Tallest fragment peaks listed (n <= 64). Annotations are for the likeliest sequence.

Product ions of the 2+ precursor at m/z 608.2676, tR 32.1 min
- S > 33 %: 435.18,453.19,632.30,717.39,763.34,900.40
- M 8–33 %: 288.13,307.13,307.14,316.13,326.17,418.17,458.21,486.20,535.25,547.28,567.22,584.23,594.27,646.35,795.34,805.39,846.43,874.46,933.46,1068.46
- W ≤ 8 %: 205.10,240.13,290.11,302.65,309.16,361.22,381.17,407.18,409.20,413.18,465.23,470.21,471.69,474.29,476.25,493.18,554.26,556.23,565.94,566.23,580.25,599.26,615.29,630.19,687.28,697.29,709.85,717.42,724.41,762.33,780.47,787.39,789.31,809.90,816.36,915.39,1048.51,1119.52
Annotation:
mz,ion
307.14,y(2) +C(+57.02)K
535.25,y(4) +VE
632.30,y(5) +P
763.34,y(6) +M
900.40,y(7) +H
316.13,b(2) +EW
453.19,b(3) +H
584.23,b(4) +M
290.11,y(2)-17
418.17,y(3)-18
435.18,b(3)-18
762.33,b(6)-18
288.13,a(2)
556.23,a(4)
599.26,precursor-18(2+)
326.17,internal PVE
465.23,internal HMPV
486.20,internal PVEC(+57.02)
Peptide matches: {"EWHMPVEC(+57.02)K": "99%"}
Formula: C53H78N14O15S2 | Theoretical neutral mass: 1214.5213 Da | Precursor mass error: -0.5 ppm | Intensity explained: 59% | Observed mass: 1214.521 Da

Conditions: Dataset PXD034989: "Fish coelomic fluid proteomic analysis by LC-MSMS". The digestion used trypsin. Run on timsTOF Pro.